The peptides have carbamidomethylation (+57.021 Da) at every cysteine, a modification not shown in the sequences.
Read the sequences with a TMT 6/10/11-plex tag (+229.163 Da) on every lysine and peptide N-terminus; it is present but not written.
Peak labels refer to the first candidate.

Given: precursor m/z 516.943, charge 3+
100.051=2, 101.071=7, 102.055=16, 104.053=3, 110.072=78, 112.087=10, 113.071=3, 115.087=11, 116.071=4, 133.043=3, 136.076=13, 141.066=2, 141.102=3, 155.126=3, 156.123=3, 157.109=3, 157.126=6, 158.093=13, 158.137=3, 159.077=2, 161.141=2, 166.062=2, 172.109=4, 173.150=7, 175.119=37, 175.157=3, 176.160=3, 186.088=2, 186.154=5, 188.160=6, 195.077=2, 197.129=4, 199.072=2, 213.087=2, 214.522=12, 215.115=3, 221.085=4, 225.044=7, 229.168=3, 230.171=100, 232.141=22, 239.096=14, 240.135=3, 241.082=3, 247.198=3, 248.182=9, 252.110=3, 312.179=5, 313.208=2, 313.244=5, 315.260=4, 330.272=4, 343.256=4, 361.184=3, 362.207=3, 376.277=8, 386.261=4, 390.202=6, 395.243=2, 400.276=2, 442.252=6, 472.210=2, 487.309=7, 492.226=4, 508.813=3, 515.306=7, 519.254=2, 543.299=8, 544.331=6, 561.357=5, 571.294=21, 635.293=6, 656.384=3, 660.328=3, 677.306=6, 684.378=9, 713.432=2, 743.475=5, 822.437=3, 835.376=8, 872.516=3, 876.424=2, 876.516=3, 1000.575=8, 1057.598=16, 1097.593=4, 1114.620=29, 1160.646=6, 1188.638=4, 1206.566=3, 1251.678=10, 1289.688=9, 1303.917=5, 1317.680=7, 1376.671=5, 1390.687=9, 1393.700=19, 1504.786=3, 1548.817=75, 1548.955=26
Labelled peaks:
immonium Q: 101.07
immonium E: 102.06
immonium M: 104.05
immonium R-NH3: 112.09
y1-H2O: 157.11
y1-NH3: 158.09
y1: 175.12
y2-NH3: 215.12
intact tag: 230.17
y2: 232.14
a1: 315.26
b1: 343.26
y3: 361.18
b2: 400.28
b3: 487.31
y4: 492.23
b4: 544.33
y6: 677.31
y8: 835.38
b7: 872.52
b9: 1057.60
a10: 1160.65
b10: 1188.64
y12: 1206.57
a11: 1289.69
b11: 1317.68
precursor: 1548.82
What it could be:
  LGSGR[+14.0157]GTGQMEGR [0.90]
Mods: methylation on R5; Molecular formula: C59[13C]4H110N21[15N]O21S; Calculated monoisotopic mass: 1547.8041 Da; Matched intensity: 44%; Bond coverage: 10 of 12; Protein: Ras GTPase-activating protein-binding protein 2 (G3BP2, Q9UN86); Residues: 464-476; Organism: Homo sapiens; Precursor neutral mass: 1547.807 Da; Residues whose order the peaks leave open: G6-T7, G8-Q9

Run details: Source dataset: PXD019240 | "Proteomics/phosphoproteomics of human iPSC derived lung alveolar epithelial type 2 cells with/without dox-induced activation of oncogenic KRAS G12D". Species sampled: Homo sapiens. Recorded for this sample: strain: iPSC line with NKX2-1 GFP and SFTPC tdTomato reporters; material: iPSC-derived alveolar epithelial type 2 cells; genotype: doxycycline-inducible KRAS G12D in AAVS1; extract: whole proteome; tmt mix: doxycycline vs vehicle. The digestion used trypsin. Instrument used: Q Exactive HF-X. Multiply charged fragments may be listed at their singly charged m/z, since the data were charge-deconvoluted.